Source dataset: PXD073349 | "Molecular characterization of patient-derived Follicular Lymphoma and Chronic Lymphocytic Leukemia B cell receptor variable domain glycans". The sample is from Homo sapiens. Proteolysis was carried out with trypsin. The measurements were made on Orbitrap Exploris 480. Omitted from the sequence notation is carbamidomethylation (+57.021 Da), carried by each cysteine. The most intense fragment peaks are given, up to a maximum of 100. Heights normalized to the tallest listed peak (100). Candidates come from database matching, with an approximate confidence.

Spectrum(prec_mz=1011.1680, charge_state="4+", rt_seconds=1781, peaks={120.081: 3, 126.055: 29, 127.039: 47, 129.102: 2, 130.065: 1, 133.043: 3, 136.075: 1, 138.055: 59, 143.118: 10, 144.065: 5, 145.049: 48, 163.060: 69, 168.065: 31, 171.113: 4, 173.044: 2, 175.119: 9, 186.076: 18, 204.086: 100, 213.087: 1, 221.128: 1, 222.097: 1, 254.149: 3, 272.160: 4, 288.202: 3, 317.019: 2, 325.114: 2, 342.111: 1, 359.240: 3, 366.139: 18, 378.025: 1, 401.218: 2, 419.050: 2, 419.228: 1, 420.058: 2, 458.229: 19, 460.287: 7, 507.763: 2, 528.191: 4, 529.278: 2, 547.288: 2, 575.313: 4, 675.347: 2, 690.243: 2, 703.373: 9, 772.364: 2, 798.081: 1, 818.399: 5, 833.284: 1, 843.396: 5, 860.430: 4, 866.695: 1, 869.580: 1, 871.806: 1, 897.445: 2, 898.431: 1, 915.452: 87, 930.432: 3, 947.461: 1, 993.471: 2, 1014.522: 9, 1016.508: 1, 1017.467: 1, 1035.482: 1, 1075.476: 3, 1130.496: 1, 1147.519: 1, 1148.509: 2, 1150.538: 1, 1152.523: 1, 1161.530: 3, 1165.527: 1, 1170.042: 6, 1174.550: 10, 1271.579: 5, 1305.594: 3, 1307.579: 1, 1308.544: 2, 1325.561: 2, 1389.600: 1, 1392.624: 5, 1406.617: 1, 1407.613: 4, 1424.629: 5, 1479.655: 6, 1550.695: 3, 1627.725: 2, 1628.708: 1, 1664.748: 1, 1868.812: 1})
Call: GLTFQQN(HexNAc2Hex8)ASSMCVPDQDTAIR
Confidence in the match: probable
Chemical formula: C160H261N31O85S2; Calculated monoisotopic mass: 4040.6495 Da; Matched intensity: 68%; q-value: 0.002
Marked peaks: {"204.086": "oxonium HexNAc", "915.452": "y8", "138.055": "oxonium HexNAc fragment", "168.065": "oxonium HexNAc-2H2O", "458.229": "y8^2+", "186.076": "oxonium HexNAc-H2O", "366.139": "oxonium HexHexNAc", "1174.550": "y10", "143.118": "a2", "703.373": "y6", "175.119": "y1", "1014.522": "y9", "460.287": "y4", "1479.655": "y13", "1170.042": "Y0^2+", "818.399": "y7", "1271.579": "Y1^2+", "1424.629": "b13", "144.065": "oxonium HexNAc fragment", "843.396": "b8-NH3", "1392.624": "y12", "575.313": "y5", "171.113": "b2", "1407.613": "b13-NH3", "528.191": "oxonium Hex2HexNAc", "272.160": "b3", "860.430": "b8", "359.240": "y3", "1305.594": "y11", "1550.695": "y14", "288.202": "y2", "120.081": "Imm-F", "930.432": "b9-NH3", "254.149": "b3-H2O", "133.043": "Imm-C(cam)", "547.288": "b5", "401.218": "b4-H2O", "675.347": "b6", "1308.544": "b12-NH3", "507.763": "y9^2+", "897.445": "y8-H2O", "1325.561": "b12", "772.364": "b7-NH3", "1148.509": "b11-NH3", "529.278": "b5-H2O", "898.431": "y8-NH3", "213.087": "internal-PD", "1406.617": "b13-H2O", "1165.527": "b11", "1147.519": "b11-H2O", "1017.467": "b10-NH3", "947.461": "b9", "419.228": "b4", "1664.748": "y15"}